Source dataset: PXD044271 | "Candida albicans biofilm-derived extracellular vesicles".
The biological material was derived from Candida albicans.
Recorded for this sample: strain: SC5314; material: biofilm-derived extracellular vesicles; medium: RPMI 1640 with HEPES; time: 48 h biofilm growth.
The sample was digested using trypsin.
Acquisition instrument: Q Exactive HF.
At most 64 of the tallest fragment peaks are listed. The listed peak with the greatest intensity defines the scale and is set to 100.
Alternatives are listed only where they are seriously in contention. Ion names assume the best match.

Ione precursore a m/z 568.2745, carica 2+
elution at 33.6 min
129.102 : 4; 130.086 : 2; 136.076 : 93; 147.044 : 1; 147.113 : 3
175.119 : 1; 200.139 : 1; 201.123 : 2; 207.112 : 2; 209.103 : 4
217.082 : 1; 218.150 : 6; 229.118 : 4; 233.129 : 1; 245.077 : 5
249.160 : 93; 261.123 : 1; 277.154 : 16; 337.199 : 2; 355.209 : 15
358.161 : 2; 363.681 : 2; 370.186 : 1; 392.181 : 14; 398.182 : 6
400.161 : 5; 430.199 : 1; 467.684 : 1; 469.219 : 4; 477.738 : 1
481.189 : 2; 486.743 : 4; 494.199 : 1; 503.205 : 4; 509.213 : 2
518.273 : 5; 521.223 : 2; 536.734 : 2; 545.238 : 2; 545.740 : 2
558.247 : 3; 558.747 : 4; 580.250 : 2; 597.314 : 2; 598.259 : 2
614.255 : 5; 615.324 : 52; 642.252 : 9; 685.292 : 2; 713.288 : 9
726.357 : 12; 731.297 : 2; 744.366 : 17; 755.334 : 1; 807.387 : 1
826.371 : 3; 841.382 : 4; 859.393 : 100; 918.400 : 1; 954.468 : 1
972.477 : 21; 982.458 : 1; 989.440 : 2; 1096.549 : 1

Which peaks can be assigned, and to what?
129.102 y1-H2O | 130.086 y1-NH3 | 136.076 imm Y | 147.113 y1 | 200.139 y2-H2O | 201.123 y2-NH3 | 209.103 internal HA | 217.082 internal DE-CO | 218.150 y2 | 229.118 internal LD | 233.129 internal PY-CO | 245.077 internal DE | 249.160 a2 | 261.123 internal PY | 277.154 b2 | 337.199 y3-H2O | 355.209 y3 | 358.161 internal LDE | 363.681 y6-H2O^2 | 392.181 b3 | 398.182 internal PYH | 430.199 y7^2 | 469.219 internal PYHA | 477.738 y8-H2O^2 | 486.743 y8^2 | 518.273 y4 | 521.223 b4 | 615.324 y5 | 726.357 y6-H2O | 744.366 y6 | 841.382 y7-H2O | 859.393 y7 | 918.400 b7 | 954.468 y8-H2O | 972.477 y8 | 989.440 b8

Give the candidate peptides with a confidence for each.
YLDEPYHAK
Confidence: 99%